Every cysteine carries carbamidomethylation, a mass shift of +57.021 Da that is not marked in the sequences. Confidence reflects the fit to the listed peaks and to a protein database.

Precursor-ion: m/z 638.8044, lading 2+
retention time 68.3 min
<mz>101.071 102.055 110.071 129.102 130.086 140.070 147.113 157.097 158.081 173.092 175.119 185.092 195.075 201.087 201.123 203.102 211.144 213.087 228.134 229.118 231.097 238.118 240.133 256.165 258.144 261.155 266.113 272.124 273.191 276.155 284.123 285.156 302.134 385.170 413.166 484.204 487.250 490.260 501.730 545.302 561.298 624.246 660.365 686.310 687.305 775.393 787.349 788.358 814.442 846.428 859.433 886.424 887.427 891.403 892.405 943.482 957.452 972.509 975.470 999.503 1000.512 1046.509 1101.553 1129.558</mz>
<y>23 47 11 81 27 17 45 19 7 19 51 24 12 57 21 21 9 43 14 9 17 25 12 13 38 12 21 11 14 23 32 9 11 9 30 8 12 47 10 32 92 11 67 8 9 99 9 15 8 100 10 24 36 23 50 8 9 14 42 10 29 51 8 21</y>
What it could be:
1. ETAEADVASLN[+0.9840]R - 95%
Mods: deamidation on N11; Chemical formula: C51H85N15O23; Calculated monoisotopic mass: 1275.5943 Da; Error: -0.0 ppm; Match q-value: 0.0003; Neutral mass: 1275.594 Da
Peak annotations:
102.055 a1
173.092 internal TA
175.119 y1
201.087 internal AE
201.123 internal SL
203.102 a2
213.087 b2-H2O
229.118 internal LN[+0.9840]
231.097 b2
240.133 internal VAS-H2O
258.144 internal VAS
272.124 internal AEA
284.123 b3-H2O
302.134 b3
413.166 b4-H2O
484.204 b5-H2O
490.260 y4
561.298 y5
660.365 y6
775.393 y7
787.349 b8
846.428 y8
975.470 y9
1046.509 y10

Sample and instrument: The study covers Macaca mulatta and Rattus norvegicus. Enzymatic digestion was performed using trypsin. Instrument = Q Exactive.